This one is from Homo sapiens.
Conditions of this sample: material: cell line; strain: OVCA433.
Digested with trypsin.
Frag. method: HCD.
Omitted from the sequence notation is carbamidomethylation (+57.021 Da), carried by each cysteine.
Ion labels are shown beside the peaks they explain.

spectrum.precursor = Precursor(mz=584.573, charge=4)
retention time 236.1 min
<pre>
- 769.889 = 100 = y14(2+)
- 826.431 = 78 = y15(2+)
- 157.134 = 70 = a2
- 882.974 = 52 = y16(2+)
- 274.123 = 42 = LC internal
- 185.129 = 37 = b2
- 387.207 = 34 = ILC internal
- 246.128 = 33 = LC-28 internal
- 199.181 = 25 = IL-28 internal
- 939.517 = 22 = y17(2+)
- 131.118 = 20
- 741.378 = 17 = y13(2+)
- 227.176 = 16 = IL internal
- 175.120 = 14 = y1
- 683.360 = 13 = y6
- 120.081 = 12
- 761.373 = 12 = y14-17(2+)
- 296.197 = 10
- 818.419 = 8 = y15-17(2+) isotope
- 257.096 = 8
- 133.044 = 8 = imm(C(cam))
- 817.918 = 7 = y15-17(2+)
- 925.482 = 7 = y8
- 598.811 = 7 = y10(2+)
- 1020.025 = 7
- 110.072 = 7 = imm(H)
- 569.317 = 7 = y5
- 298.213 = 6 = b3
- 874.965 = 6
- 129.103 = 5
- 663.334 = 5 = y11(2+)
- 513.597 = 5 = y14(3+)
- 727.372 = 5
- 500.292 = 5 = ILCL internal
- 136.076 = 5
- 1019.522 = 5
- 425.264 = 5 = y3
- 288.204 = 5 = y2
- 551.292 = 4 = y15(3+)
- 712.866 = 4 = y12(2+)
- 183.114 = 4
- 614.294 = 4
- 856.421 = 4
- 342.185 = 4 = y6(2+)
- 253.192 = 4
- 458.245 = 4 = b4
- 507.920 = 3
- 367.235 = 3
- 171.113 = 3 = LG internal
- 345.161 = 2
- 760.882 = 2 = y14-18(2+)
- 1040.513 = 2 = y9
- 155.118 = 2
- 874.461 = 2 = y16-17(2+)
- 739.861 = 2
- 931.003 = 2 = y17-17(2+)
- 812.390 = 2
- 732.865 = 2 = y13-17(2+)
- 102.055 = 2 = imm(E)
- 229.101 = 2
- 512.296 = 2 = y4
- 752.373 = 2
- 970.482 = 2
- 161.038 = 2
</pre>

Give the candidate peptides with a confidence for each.
AILCLLLGGVERDLENGSHIR (99%)